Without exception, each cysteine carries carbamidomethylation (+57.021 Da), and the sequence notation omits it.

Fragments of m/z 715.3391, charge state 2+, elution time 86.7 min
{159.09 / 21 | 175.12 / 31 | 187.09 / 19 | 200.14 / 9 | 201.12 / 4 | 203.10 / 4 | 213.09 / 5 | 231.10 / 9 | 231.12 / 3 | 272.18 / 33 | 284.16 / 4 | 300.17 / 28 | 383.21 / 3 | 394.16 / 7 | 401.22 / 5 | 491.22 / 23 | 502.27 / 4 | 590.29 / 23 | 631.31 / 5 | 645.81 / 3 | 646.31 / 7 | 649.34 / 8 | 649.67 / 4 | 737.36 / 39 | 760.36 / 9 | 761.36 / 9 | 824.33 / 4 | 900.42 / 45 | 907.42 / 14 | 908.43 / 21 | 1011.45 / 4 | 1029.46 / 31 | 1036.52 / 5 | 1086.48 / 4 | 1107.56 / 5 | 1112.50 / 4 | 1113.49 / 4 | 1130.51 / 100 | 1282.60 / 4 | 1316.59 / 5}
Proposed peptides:
  LWTEYFVSNDR, 99%
Mods: none | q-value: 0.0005
Labelled peaks: {"159.09": "Imm-W", "175.12": "y1", "203.10": "TE-28 internal", "213.09": "TE-18 internal", "231.10": "TE internal", "272.18": "a2", "300.17": "b2", "383.21": "b3-18", "394.16": "TEY internal", "401.22": "b3", "491.22": "y4", "590.29": "y5", "737.36": "y6", "900.42": "y7", "1011.45": "y8-18", "1029.46": "y8", "1112.50": "y9-18", "1113.49": "y9-17", "1130.51": "y9", "1316.59": "y10"}

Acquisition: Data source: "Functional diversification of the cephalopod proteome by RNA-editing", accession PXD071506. The study's record names Homo sapiens and Doryteuthis pealeii. The peptides come from proteins digested with trypsin. Instrument: Orbitrap Exploris 480, HCD.